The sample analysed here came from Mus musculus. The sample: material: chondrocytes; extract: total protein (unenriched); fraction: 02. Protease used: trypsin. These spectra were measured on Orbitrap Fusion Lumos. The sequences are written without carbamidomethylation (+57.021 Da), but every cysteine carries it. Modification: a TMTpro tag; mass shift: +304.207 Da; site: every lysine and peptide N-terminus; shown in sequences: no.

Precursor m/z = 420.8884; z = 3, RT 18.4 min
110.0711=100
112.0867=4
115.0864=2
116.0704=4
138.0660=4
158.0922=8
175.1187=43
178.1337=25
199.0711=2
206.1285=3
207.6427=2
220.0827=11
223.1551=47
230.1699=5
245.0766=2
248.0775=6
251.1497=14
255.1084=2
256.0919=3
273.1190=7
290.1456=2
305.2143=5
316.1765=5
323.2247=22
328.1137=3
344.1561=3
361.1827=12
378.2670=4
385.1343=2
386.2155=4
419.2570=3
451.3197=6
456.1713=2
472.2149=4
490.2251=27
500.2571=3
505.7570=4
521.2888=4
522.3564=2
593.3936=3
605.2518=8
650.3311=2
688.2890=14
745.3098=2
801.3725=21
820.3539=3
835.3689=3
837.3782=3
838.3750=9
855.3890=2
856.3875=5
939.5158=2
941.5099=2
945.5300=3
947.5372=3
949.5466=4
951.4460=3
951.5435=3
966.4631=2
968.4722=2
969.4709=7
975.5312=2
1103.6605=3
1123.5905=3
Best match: HITDEADR
How sure: high, 99%
PTMs: only the fixed ones | Calculated monoisotopic mass: 1259.6431 Da | Explained intensity: 50% | Backbone bonds with an ion: 5 of 7
Peak annotations:
110.0711=100 [imm. H]
112.0867=4 [imm. R-17]
115.0864=2 [?]
116.0704=4 [?]
138.0660=4 [?]
158.0922=8 [y1-17]
175.1187=43 [y1]
178.1337=25 [?]
199.0711=2 [?]
206.1285=3 [?]
207.6427=2 [?]
220.0827=11 [?]
223.1551=47 [?]
230.1699=5 [?]
245.0766=2 [internal DE]
248.0775=6 [?]
251.1497=14 [?]
255.1084=2 [?]
256.0919=3 [?]
273.1190=7 [y2-17]
290.1456=2 [y2]
305.2143=5 [cleaved tag]
316.1765=5 [?]
323.2247=22 [?]
328.1137=3 [?]
344.1561=3 [y3-17]
361.1827=12 [y3]
378.2670=4 [?]
385.1343=2 [?]
386.2155=4 [b4^2+]
419.2570=3 [?]
451.3197=6 [?]
456.1713=2 [?]
472.2149=4 [y4-18]
490.2251=27 [y4]
500.2571=3 [?]
505.7570=4 [?]
521.2888=4 [?]
522.3564=2 [?]
593.3936=3 [?]
605.2518=8 [y5]
650.3311=2 [?]
688.2890=14 [y6-18]
745.3098=2 [?]
801.3725=21 [y7-18]
820.3539=3 [?]
835.3689=3 [?]
837.3782=3 [?]
838.3750=9 [?]
855.3890=2 [?]
856.3875=5 [?]
939.5158=2 [?]
941.5099=2 [?]
945.5300=3 [?]
947.5372=3 [?]
949.5466=4 [?]
951.4460=3 [?]
951.5435=3 [?]
966.4631=2 [?]
968.4722=2 [?]
969.4709=7 [?]
975.5312=2 [?]
1103.6605=3 [?]
1123.5905=3 [?]